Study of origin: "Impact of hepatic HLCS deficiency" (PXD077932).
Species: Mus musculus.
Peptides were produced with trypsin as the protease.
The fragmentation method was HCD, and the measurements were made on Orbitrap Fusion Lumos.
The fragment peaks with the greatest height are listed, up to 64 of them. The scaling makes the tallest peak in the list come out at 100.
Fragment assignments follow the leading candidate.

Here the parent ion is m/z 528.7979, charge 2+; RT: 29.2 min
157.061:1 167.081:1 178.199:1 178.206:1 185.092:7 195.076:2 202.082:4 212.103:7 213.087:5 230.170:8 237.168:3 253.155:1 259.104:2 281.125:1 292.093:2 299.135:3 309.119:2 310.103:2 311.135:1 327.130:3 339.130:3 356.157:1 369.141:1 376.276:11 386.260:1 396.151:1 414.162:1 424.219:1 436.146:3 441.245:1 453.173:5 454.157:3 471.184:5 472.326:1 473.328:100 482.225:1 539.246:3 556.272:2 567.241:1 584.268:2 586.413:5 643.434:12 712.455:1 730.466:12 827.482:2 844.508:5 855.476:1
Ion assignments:
185.092 → a2
195.076 → b2-H2O
202.082 → int. NS
212.103 → int. PN
213.087 → b2
230.170 → intact tag
259.104 → int. NSG
299.135 → a3
309.119 → b3-H2O
310.103 → b3-NH3
327.130 → b3
356.157 → int. PNSG
376.276 → y1
396.151 → b4-H2O
414.162 → b4
453.173 → b5-H2O
454.157 → b5-NH3
471.184 → b5
473.328 → y2
556.272 → a6
567.241 → b6-NH3
584.268 → b6
586.413 → y3
643.434 → y4
712.455 → y5-H2O
730.466 → y5
827.482 → y6-NH3
844.508 → y6
Rank 1: DPNSGLPK[+229.1629]
Probability: 0.99
Other candidates: -
Formula: C43[13C]4H78N11[15N]O15; Explained intensity: 88%; Cleavages seen: 6 of 7; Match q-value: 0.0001; Protein: Drebrin-like protein (Dbnl, Q62418); Order taken from the database: D1-P2